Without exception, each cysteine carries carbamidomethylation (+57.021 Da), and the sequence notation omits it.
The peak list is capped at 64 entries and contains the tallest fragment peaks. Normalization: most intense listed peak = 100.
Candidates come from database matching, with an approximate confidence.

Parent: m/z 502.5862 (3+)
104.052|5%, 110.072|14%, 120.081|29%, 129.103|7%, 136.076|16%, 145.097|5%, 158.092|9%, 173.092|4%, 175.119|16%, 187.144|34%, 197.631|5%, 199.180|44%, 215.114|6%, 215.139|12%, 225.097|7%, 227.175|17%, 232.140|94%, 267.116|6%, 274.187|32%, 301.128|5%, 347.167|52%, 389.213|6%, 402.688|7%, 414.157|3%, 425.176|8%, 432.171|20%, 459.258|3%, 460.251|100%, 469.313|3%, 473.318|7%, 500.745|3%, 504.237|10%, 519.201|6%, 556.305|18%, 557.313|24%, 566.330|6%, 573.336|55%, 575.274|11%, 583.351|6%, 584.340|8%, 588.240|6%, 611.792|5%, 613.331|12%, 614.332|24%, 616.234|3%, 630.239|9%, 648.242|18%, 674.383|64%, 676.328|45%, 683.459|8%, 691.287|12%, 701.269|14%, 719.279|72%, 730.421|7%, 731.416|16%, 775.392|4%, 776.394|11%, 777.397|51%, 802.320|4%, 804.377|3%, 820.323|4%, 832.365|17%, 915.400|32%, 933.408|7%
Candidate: MYHSEAITLLDGR, probability 0.99
Chemical formula: C65H104N18O21S; Calculated mass: 1504.7344 Da; Precursor error: +1.6 ppm; Matched intensity: 68%; From protein: WSC domain-containing protein (SMACR_04850, A0A8S8ZXU5); Residues: 733-745; Observed mass: 1504.737 Da; Order taken from the database: M1-H3
Ion assignments: 104.052 -> immonium M | 110.072 -> immonium H | 136.076 -> immonium Y | 158.092 -> y1-NH3+ | 175.119 -> y1+ | 187.144 -> int(IT-CO) | 199.180 -> int(LL-CO) | 215.114 -> y2-NH3+ | 215.139 -> int(IT) | 225.097 -> int(HS) | 227.175 -> int(LL) | 232.140 -> y2+ | 267.116 -> a2+ | 301.128 -> int(YH) | 347.167 -> y3+ | 414.157 -> b3-H2O+ | 425.176 -> int(HSEA) | 432.171 -> b3+ | 460.251 -> y4+ | 519.201 -> b4+ | 556.305 -> y5-NH3+ | 573.336 -> y5+ | 630.239 -> b5-H2O+ | 648.242 -> b5+ | 674.383 -> y6+ | 691.287 -> a6+ | 701.269 -> b6-H2O+ | 719.279 -> b6+ | 832.365 -> b7+ | 915.400 -> b8-H2O+ | 933.408 -> b8+

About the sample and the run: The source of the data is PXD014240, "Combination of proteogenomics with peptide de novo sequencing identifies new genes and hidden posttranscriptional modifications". Material from Sordaria macrospora was analysed. Recorded for this sample: strain: R19027 (wild type); genotype: wild type; genome: PRJNA391581; material: mycelium; time: 7 days; medium: BMM liquid medium; method: trypsin digestion, pH 8. Proteins were digested with trypsin.